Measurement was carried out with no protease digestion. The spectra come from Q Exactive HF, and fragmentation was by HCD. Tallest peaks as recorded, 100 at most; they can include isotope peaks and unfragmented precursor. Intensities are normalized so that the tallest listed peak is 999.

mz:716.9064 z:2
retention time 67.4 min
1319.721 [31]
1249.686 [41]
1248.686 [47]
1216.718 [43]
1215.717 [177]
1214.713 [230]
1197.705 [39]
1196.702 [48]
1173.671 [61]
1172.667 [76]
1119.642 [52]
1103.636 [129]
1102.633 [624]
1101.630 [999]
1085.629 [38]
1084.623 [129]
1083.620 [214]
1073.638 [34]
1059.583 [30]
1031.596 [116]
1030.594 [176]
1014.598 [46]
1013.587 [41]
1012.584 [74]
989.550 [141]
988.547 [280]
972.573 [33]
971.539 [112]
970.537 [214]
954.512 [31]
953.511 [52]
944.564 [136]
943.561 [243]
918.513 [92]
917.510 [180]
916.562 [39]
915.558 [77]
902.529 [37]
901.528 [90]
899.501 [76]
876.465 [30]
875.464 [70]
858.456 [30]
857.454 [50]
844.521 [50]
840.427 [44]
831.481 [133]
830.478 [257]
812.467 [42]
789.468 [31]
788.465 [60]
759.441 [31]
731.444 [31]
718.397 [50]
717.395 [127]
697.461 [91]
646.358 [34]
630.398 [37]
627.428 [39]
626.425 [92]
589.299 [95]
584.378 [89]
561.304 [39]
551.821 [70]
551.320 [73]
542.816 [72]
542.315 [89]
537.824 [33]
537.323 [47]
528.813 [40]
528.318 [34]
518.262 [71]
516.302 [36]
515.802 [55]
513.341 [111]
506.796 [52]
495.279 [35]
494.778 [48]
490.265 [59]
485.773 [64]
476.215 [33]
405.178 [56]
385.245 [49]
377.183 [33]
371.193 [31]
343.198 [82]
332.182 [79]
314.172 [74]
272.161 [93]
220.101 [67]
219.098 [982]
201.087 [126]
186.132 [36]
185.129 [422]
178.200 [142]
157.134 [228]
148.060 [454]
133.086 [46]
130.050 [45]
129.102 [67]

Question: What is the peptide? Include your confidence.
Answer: IAEGFAKIISAIAE (high, 99%)

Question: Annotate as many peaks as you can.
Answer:
130.050: y1-H2O
148.060: y1
157.134: a2
185.129: b2
186.132: b2 13C
201.087: y2-H2O
219.098: y2
220.101: y2 13C
272.161: int ISA
314.172: b3
332.182: y3
343.198: a4
371.193: b4
385.245: int IISA
405.178: int AEGF
490.265: a5
506.796: b10-H2O²⁺
515.802: b10²⁺
516.302: b10²⁺ 13C
518.262: b5
542.315: b11-H2O²⁺
542.816: b11-H2O²⁺ 13C
551.320: b11²⁺
551.821: b11²⁺ 13C
561.304: a6
589.299: b6
812.467: b8-H2O
830.478: b8
831.481: b8 13C
844.521: y8
915.558: y9
916.562: y9 13C
943.561: b9
944.564: b9 13C
1012.584: b10-H2O
1013.587: b10-H2O 13C
1014.598: b10-H2O 13C2
1030.594: b10
1031.596: b10 13C
1073.638: a11
1083.620: b11-H2O
1084.623: b11-H2O 13C
1085.629: b11-H2O 13C2
1101.630: b11
1102.633: b11 13C
1103.636: b11 13C2
1119.642: y11
1196.702: b12-H2O
1197.705: b12-H2O 13C
1214.713: b12
1215.717: b12 13C
1216.718: b12 13C2
1248.686: y12
1249.686: y12 13C
1319.721: y13

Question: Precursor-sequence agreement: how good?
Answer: The calculated m/z equals 716.9059; accordingly, the error equals +0.6 ppm.

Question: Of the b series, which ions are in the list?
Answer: b2, b3, b4, b5, b6, b8, b9, b10, b11 and b12.

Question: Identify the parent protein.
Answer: Uncharacterized protein (LOC112291799, A0A2K1JIX3), residues 64 to 77.